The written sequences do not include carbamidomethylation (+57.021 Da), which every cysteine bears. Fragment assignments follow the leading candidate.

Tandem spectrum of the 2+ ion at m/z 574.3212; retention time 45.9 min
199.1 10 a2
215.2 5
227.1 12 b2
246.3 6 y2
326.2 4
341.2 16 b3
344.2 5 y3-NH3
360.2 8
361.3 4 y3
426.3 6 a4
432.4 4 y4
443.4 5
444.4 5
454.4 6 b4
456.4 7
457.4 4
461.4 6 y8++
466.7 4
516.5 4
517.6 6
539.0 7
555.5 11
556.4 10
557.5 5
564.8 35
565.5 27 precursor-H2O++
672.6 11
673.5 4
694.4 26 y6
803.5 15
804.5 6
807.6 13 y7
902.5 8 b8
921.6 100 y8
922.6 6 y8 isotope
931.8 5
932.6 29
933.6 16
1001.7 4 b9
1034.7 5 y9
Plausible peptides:
  LINLDFADVK: 99%
Chemical formula: C53H86N12O16
Precursor mass error: -0.5 ppm
Intensity explained: 56%
Bonds covered: 8 of 9
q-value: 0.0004
Species: Bacillus subtilis
Peptide ends: one end was not made by the enzyme
Order not fixed by the main ion series: D5-F6

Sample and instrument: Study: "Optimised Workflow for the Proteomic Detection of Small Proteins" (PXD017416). Species: Bacillus subtilis subsp. subtilis str. 168. The sample: strain: 168 trp+; material: cells (intracellular proteins); extract: Lys-C digest; method: LTQ Orbitrap Elite, CID. The spectra were recorded with CID fragmentation. Fragment masses are of low resolution, good to about 0.5 m/z.